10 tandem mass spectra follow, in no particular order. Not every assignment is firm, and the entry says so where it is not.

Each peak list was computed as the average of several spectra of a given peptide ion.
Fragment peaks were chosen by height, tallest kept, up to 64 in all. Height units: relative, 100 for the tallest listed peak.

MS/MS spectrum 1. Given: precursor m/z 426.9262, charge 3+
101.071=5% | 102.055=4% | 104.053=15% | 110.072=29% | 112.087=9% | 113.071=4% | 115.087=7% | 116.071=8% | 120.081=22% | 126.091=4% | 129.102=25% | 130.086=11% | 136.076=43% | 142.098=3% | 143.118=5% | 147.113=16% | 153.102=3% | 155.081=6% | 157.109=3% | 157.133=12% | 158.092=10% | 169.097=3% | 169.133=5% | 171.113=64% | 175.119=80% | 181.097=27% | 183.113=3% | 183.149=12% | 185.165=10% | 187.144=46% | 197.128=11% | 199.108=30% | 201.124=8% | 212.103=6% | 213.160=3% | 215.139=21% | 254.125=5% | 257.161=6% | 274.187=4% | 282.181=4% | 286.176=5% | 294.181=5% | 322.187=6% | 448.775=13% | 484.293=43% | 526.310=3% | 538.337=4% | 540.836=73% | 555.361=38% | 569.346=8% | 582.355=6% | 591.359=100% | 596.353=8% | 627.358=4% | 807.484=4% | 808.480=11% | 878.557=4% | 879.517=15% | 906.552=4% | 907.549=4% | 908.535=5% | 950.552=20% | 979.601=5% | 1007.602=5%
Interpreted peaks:
| m/z | ion |
|---|---|
| 175.119 | y1 +R |
| 274.187 | y2 +V |
| 555.361 | y5 +PAI |
| 448.775 | y8^2 +ANR |
| 484.293 | y9^2 +A |
| 540.836 | y10^2 +L |
| 591.359 | y11^2 +T |
| 199.108 | b2 +PT |
| 157.109 | y1-H2O |
| 158.092 | y1-NH3 |
| 257.161 | y2-NH3 |
| 538.337 | y5-NH3 |
| 808.480 | y7-NH3 |
| 879.517 | y8-NH3 |
| 950.552 | y9-NH3 |
| 582.355 | y11-H2O^2 |
| 181.097 | b2-H2O |
| 294.181 | b3-H2O |
| 171.113 | a2 |
| 169.097 | PA internal |
| 185.165 | IV-CO internal |
| 187.144 | TL-CO internal |
| 197.128 | TL-H2O internal |
| 213.160 | IV internal |
| 215.139 | TL internal |
| 282.181 | PAI internal |
| 286.176 | TLA internal |
| 112.087 | imm(R-NH3) |
Ranked matches:
1. PTLAANRPAIVR (near certain)

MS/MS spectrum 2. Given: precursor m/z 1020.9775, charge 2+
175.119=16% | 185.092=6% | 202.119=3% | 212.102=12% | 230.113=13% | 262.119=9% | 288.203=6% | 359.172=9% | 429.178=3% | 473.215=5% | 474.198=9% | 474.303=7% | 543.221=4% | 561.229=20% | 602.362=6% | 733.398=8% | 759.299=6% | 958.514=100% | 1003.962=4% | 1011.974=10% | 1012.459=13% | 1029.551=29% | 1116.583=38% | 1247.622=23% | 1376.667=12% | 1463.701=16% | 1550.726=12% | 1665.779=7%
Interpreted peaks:
| m/z | ion |
|---|---|
| 175.119 | y1 +R |
| 288.203 | y2 +L |
| 474.303 | y4 +SV |
| 602.362 | y5 +Q |
| 733.398 | y6 +M |
| 958.514 | y8 +PQ |
| 1029.551 | y9 +A |
| 1116.583 | y10 +S |
| 1247.622 | y11 +M |
| 1376.667 | y12 +E |
| 1463.701 | y13 +S |
| 1550.726 | y14 +S |
| 230.113 | b2 +QT |
| 212.102 | b2-H2O |
| 359.172 | b3-H2O |
| 473.215 | b4-H2O |
| 474.198 | b4-NH3 |
| 561.229 | b5-NH3 |
| 202.119 | a2 |
| 1011.974 | prec-H2O^2 |
| 1012.459 | prec-NH3^2 |
| 262.119 | FN internal |
Ranked matches:
1. QTFNSSEMSAPQMQSVLR (near certain)

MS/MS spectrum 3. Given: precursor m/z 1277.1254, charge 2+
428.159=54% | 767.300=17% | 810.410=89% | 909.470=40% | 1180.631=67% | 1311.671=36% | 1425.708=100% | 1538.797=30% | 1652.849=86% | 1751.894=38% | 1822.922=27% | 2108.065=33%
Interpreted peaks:
| m/z | ion |
|---|---|
| 810.410 | y8 |
| 909.470 | y9 +V |
| 1180.631 | y12 +GTL |
| 1311.671 | y13 +M |
| 1425.708 | y14 +N |
| 1538.797 | y15 +I |
| 1652.849 | y16 +N |
| 1751.894 | y17 +V |
| 1822.922 | y18 +A |
| 2108.065 | y21 +PTS |
| 428.159 | b4-H2O |
Ranked matches:
1. QMADPTSAVNINMGTLVGSYASVAR (very likely)

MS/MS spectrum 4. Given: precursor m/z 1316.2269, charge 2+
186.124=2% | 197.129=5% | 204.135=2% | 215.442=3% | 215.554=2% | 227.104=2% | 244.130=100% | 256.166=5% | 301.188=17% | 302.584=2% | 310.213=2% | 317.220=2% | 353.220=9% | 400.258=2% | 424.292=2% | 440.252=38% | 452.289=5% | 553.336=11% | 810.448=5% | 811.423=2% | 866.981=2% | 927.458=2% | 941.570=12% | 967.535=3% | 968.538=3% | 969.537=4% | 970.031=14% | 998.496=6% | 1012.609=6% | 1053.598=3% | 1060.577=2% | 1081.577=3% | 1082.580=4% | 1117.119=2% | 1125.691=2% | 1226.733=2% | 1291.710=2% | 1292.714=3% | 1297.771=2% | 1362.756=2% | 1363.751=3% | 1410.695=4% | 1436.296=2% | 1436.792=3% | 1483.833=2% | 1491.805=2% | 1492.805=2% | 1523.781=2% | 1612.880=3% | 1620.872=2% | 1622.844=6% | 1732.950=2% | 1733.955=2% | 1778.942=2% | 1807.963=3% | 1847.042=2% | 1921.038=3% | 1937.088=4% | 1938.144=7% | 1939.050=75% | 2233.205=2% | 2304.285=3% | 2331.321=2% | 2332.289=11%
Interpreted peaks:
| m/z | ion |
|---|---|
| 204.135 | y2 +GK |
| 301.188 | y3 +P |
| 400.258 | y4 +V |
| 1012.609 | y10 |
| 967.535 | b8 |
| 1082.580 | b9 +N[Deamidated] |
| 1292.714 | b11 +PL |
| 1363.751 | b12 +A |
| 1491.805 | b13 +Q |
| 810.448 | b14^2 +Q |
| 1732.950 | b15 +I |
| 866.981 | b15^2 |
| 2331.321 | b21 |
| 186.124 | y2-H2O |
| 968.538 | b8 13C |
| 1492.805 | b13 13C |
| 1733.955 | b15 13C |
Ranked matches:
1. RAIQQQIEN[Deamidated]PLAQQILSGELVPGK (very likely)

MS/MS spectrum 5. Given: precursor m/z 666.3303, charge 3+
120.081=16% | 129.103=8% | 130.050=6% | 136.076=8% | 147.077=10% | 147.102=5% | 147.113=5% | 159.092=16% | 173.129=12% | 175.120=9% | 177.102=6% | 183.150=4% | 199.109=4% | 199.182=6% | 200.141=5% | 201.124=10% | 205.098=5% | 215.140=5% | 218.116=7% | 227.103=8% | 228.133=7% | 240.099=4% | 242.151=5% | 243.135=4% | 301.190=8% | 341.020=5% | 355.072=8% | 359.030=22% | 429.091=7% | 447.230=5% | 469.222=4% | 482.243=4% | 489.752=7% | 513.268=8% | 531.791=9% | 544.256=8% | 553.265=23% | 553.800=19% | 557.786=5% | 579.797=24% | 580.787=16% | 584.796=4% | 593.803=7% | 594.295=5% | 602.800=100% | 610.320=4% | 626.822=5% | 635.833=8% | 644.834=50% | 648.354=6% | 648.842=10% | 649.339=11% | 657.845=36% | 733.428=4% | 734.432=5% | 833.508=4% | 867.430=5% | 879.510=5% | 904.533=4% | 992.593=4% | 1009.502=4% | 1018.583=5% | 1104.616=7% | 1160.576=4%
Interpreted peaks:
| m/z | ion |
|---|---|
| 147.113 | y1 +K |
| 301.190 | y3 +PG |
| 513.268 | y5 +PD |
| 240.099 | b2 +Q[Gln->pyro-Glu]Q |
| 129.103 | y1-H2O |
| 120.081 | imm(F) |
| 159.092 | imm(W) |
Ranked matches:
1. Q[Gln->pyro-Glu]QAWLNFSQGVELPDPGK (very likely)

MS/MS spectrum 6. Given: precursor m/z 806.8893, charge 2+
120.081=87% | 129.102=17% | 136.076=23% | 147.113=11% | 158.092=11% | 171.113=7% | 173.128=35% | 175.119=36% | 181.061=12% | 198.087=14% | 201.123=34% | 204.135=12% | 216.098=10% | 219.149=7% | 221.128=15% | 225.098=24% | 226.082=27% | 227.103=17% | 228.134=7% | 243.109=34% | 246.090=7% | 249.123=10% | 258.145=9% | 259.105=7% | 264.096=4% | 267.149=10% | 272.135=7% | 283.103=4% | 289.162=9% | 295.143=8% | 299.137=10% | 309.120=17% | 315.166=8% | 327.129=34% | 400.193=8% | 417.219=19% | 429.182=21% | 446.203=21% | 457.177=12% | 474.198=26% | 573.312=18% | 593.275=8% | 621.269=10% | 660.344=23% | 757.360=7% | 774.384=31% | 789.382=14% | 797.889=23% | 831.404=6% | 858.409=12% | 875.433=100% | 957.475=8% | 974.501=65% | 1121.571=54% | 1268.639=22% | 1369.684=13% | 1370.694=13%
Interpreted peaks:
| m/z | ion |
|---|---|
| 175.119 | y1 +R |
| 289.162 | y2 +N |
| 417.219 | y3 +Q |
| 573.312 | y5 +GV |
| 660.344 | y6 +S |
| 774.384 | y7 +N |
| 875.433 | y8 +T |
| 974.501 | y9 +V |
| 1121.571 | y10 +F |
| 1268.639 | y11 +F |
| 1369.684 | y12 +T |
| 158.092 | y1-NH3 |
| 272.135 | y2-NH3 |
| 400.193 | y3-NH3 |
| 757.360 | y7-NH3 |
| 858.409 | y8-NH3 |
| 957.475 | y9-NH3 |
| 226.082 | b2-H2O |
| 327.129 | b3-H2O |
| 474.198 | b4-H2O |
| 621.269 | b5-H2O |
| 216.098 | a2 |
| 797.889 | prec-H2O^2 |
| 173.128 | VT-CO internal |
| 201.123 | VT internal |
| 221.128 | TF-CO internal |
| 228.134 | VQ internal |
| 243.109 | QN internal |
| 249.123 | TF internal |
| 259.105 | NSG internal |
| 267.149 | FF-CO internal |
| 295.143 | FF internal |
| 315.166 | VTN internal |
| 120.081 | imm(F) |
| 1370.694 | y12 13C |
Ranked matches:
1. QN[Deamidated]TFFVTNSGVQNR (near certain)

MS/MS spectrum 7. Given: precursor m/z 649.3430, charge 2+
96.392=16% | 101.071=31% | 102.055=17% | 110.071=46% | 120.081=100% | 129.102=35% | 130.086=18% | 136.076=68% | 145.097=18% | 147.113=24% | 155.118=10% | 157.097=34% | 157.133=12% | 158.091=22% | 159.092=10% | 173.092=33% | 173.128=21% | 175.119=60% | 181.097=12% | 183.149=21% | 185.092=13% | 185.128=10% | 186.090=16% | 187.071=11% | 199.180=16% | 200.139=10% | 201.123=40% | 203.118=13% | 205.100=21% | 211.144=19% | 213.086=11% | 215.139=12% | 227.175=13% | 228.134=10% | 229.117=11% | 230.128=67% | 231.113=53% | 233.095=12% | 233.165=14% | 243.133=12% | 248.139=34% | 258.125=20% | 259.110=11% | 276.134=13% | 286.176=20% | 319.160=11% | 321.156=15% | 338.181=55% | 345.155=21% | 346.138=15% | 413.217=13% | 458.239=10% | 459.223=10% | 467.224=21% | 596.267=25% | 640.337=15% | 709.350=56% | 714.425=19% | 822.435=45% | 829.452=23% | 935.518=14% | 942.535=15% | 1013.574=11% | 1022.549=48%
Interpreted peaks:
| m/z | ion |
|---|---|
| 175.119 | y1 +R |
| 338.181 | y2 +Y |
| 467.224 | y3 +E |
| 596.267 | y4 +E |
| 709.350 | y5 +L |
| 822.435 | y6 +L |
| 935.518 | y7 +L |
| 1022.549 | y8 +S |
| 276.134 | b2 +QF |
| 158.091 | y1-NH3 |
| 321.156 | y2-NH3 |
| 258.125 | b2-H2O |
| 259.110 | b2-NH3 |
| 345.155 | b3-H2O |
| 346.138 | b3-NH3 |
| 458.239 | b4-H2O |
| 459.223 | b4-NH3 |
| 101.071 | a1 |
| 248.139 | a2 |
| 640.337 | prec-H2O^2 |
| 173.128 | SL-CO internal |
| 199.180 | LL-CO internal |
| 201.123 | SL internal |
| 215.139 | LE-CO internal |
| 227.175 | LL internal |
| 243.133 | LE internal |
| 102.055 | imm(E) |
| 120.081 | imm(F) |
| 136.076 | imm(Y) |
Ranked matches:
1. QFSLLLEEYR (near certain)

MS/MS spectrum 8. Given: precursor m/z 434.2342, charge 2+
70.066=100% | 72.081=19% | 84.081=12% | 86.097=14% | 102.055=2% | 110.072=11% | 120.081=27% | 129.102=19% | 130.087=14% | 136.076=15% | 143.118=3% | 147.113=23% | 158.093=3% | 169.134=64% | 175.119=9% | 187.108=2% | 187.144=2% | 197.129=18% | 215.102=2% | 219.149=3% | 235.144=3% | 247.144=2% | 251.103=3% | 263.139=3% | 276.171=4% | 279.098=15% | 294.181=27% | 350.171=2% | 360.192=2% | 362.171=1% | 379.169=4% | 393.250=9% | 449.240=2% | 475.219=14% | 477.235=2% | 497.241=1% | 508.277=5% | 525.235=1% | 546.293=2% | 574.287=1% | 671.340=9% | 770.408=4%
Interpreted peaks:
| m/z | ion |
|---|---|
| 147.113 | y1 +K |
| 294.181 | y2 +F |
| 393.250 | y3 +V |
| 508.277 | y4 +D |
| 671.340 | y5 +Y |
| 770.408 | y6 +V |
| 197.129 | b2 +PV |
| 360.192 | b3 +Y |
| 475.219 | b4 +D |
| 574.287 | b5 +V |
| 129.102 | y1-H2O |
| 130.087 | y1-NH3 |
| 276.171 | y2-H2O |
| 169.134 | a2 |
| 546.293 | a5 |
| 187.108 | DV-CO internal |
| 215.102 | DV internal |
| 219.149 | VF-CO internal |
| 235.144 | VY-CO internal |
| 247.144 | VF internal |
| 251.103 | YD-CO internal |
| 263.139 | VY internal |
| 279.098 | YD internal |
| 362.171 | DVF internal |
| 477.235 | VYDV internal |
| 525.235 | YDVF internal |
| 70.066 | imm(P) |
| 72.081 | imm(V) |
| 84.081 | imm(K-NH3) |
| 120.081 | imm(F) |
| 136.076 | imm(Y) |
Ranked matches:
1. PVYDVFK (near certain)

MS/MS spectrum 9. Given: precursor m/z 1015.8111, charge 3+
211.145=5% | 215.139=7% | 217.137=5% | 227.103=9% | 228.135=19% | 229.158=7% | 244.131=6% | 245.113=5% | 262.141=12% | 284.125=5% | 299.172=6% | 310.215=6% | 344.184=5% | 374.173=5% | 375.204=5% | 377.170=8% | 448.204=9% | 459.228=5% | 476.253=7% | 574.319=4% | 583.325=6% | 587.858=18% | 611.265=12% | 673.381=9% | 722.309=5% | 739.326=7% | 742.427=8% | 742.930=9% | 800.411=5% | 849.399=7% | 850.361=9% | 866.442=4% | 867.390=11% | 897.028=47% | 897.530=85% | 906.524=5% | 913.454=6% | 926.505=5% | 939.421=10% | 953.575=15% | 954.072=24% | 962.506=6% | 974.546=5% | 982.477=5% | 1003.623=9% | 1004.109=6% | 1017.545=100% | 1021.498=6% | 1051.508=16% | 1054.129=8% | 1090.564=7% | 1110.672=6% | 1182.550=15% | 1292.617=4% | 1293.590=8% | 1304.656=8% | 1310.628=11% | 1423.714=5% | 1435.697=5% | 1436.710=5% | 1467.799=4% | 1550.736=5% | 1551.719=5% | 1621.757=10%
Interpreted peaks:
| m/z | ion |
|---|---|
| 262.141 | y2 +DK |
| 377.170 | y3 +D |
| 448.204 | y4 +A |
| 611.265 | y5 +Y |
| 739.326 | y6 +Q |
| 867.390 | y7 +Q |
| 1051.508 | y9 +LA |
| 1182.550 | y10 +M |
| 1310.628 | y11 +Q |
| 1423.714 | y12 +I |
| 459.228 | b4 |
| 1293.590 | b11 |
| 244.131 | y2-H2O |
| 245.113 | y2-NH3 |
| 722.309 | y6-NH3 |
| 849.399 | y7-H2O |
| 850.361 | y7-NH3 |
| 1292.617 | y11-H2O |
| 299.172 | LQG internal |
| 374.173 | PEF internal |
Ranked matches:
1. Q[Gln->pyro-Glu]VFTPEFLQGYAEEIQMLAQQYADDK (very likely)

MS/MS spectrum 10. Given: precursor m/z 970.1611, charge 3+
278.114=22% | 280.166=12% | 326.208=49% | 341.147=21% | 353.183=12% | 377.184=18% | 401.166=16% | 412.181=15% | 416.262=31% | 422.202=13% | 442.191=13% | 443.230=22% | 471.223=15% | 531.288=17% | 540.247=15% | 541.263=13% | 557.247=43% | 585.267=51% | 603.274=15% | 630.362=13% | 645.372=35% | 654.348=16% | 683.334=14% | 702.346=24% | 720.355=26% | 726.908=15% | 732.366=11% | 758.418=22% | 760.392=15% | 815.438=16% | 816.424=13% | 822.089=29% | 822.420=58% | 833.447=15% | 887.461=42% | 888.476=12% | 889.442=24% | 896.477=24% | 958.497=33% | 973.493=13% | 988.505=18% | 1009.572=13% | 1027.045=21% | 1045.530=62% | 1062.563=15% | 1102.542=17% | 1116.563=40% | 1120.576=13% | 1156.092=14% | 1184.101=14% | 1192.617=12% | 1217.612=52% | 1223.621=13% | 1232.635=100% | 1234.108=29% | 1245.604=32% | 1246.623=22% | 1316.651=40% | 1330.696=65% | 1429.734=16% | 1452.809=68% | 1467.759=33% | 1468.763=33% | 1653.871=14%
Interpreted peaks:
| m/z | ion |
|---|---|
| 416.262 | y4 |
| 471.223 | b4 |
| 585.267 | b5 +N |
| 1653.871 | y16-NH3 |
| 280.166 | a3 |
| 443.230 | a4 |
Ranked matches:
1. Q[Gln->pyro-Glu]PVYNPATGDVLLEIAEASAEQVNAAVR (toss-up)
2. MTEEIAGFQTSPKAQVQAAFEEIARR (long shot)

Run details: The sample comes from Escherichia coli. Fragmentation: HCD.